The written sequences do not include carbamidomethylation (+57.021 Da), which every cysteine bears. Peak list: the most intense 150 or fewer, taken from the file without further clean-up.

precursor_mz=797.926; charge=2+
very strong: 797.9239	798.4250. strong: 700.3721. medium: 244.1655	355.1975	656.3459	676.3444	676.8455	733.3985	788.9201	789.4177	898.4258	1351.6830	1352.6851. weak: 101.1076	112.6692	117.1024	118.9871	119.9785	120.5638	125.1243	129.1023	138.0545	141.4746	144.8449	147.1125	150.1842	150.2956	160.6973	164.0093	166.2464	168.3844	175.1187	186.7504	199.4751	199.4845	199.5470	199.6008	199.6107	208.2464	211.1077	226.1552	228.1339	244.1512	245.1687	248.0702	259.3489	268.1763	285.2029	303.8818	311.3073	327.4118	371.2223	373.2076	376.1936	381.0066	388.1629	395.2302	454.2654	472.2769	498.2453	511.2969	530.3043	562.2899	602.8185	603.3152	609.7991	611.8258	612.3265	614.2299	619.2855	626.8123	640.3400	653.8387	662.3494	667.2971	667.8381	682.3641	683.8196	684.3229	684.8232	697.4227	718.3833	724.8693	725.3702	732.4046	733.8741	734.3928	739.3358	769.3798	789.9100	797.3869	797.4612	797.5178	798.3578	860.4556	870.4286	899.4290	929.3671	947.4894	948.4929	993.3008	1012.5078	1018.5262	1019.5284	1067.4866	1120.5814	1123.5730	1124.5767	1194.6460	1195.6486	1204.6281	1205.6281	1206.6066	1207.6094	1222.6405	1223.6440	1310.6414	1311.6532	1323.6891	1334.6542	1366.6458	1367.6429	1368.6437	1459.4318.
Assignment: KRPEEEEPKVEPK
Certainty: 99%
Modified residues: none
Molecular formula: C69H115N19O24
Intensity explained: 72%
Bonds covered: 11 of 12
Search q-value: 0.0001
Stretches of unproven order: P3-E4
Fragment ions:
y1 147.1125
y2 244.1655
y3 373.2076
y4 472.2769
y6 697.4227
y11 1310.6414
y12^2+ 733.8741
b2 285.2029
b4 511.2969
b5 640.3400
b6 769.3798
b7 898.4258
b8^2+ 498.2453
b9 1123.5730
b9^2+ 562.2899
b10 1222.6405
b10^2+ 611.8258
b11 1351.6830
b11^2+ 676.3444
b12^2+ 724.8693
y1-H2O 129.1023
y2-H2O 226.1552
y3-H2O 355.1975
y4-H2O 454.2654
y12-NH3^2+ 725.3702
b2-NH3 268.1763
b6-H2O^2+ 376.1936
b10-H2O 1204.6281
b10-H2O^2+ 602.8185
b11-NH3 1334.6542
b11-NH3^2+ 667.8381
a1 101.1076
a7 870.4286
a10 1194.6460
a11 1323.6891
precursor-H2O^2+ 788.9201
precursor^2+ 797.9239
int. PEEEE 614.2299
y2 13C 245.1687
b10-H2O^2+ 13C 603.3152
b10^2+ 13C 612.3265
b11^2+ 13C 676.8455
precursor-H2O^2+ 13C 789.4177
precursor^2+ 13C 798.4250
b7 13C 899.4290
b9 13C 1124.5767
a10 13C 1195.6486
b10-H2O 13C 1205.6281
b10 13C 1223.6440
y11 13C 1311.6532
b11 13C 1352.6851

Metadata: Sample origin: Homo sapiens. Recorded for this sample: material: right atrium biopsy; clinical group: mitral valve regurgitation; fraction: 5. Digested with trypsin. Fragmentation: HCD; instrument: Q Exactive.